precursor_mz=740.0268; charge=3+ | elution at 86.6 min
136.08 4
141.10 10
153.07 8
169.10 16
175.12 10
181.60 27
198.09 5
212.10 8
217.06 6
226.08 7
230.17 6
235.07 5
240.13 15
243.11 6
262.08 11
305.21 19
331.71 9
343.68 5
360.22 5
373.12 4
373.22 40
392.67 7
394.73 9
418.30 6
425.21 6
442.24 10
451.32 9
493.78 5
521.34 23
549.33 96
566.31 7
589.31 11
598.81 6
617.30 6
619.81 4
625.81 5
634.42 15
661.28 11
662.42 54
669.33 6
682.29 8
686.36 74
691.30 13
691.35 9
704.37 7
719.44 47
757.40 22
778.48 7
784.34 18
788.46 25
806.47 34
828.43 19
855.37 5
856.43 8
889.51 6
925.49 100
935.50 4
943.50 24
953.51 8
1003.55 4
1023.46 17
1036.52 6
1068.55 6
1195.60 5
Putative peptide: (+304.21)-PFLGSM(+15.99)NQPAAPFS(+79.97)PTR (0.99)
Formula: C90[13C]7H150N23[15N]2O30PS | Theoretical neutral mass: 2217.0614 Da | Share of listed intensity explained: 76% | Bonds covered: 10 of 16 | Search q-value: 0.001 | Residues whose order the peaks leave open: P1-F2, N7-Q8, P9-A10, P12-S14, P15-T16
Identified fragments: y1+ (175.12) | y3+ (373.22) | y6+ (784.34) | y6++ (392.67) | y7+ (855.37) | y9+ (1023.46) | b2+ (549.33) | b3+ (662.42) | b4+ (719.44) | b5+ (806.47) | b6+ (953.51) | b8+ (1195.60) | y4-H3PO4+ (442.24) | y5-H3PO4+ (589.31) | y6-H3PO4+ (686.36) | y6-H3PO4++ (343.68) | y7-H3PO4+ (757.40) | y8-H3PO4+ (828.43) | y9-H3PO4+ (925.49) | b5-H2O+ (788.46) | b6-CH4SO+ (889.51) | b6-H2O+ (935.50) | b7-CH4SO+ (1003.55) | a2+ (521.34) | a3+ (634.42) | a5+ (778.48) | internal PA-CO (141.10) | internal PA (169.10) | internal SM(+15.99)-H2O (217.06) | internal SM(+15.99) (235.07) | internal PAA (240.13) | internal NQ (243.11) | internal M(+15.99)N (262.08) | tag ion (305.21)

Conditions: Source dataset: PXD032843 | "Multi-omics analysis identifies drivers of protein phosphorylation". Sample from Mus musculus. Sample details: strain: Collaborative Cross strains (mixed in multiplex); material: heart; treatment: fasted 6 hours; extract: Fe-NTA phosphopeptide enrichment; multiplexed samples: male and female mice of 58 Collaborative Cross strains plus pooled reference. Protease: trypsin. MS/MS fragmentation: HCD.